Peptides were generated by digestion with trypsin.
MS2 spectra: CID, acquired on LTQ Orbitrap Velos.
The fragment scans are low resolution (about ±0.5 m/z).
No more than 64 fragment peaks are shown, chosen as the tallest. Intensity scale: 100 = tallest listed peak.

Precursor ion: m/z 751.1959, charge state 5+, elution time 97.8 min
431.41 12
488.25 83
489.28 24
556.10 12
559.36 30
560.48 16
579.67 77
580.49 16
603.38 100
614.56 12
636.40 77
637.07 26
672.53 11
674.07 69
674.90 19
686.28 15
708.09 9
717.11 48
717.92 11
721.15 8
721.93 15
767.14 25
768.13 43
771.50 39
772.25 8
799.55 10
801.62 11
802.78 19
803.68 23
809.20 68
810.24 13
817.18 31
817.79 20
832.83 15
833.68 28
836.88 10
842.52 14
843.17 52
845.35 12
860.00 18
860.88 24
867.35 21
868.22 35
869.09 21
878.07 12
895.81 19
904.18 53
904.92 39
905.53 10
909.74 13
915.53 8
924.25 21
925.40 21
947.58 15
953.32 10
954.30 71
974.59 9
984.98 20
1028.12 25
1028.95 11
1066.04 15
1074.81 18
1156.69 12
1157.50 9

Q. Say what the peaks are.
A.
y4	431.41
y5	488.25
y6	559.36
y7	672.53
y8	801.62
y11	1156.69
y12++	614.56
b18++	904.18
b20+++	674.07
b21++	1074.81
b13++ or b19+++	636.40
y5 isotope	489.28
y11 isotope	1157.50

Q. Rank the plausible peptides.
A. KGNYAERVGAGAPVYMAAVLEYLTAEILELAGNAAR (0.99)

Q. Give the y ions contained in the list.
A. y4, y5, y6, y7, y8, y11 and y12.

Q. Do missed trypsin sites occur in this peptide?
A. n = 2; after K1 and R7.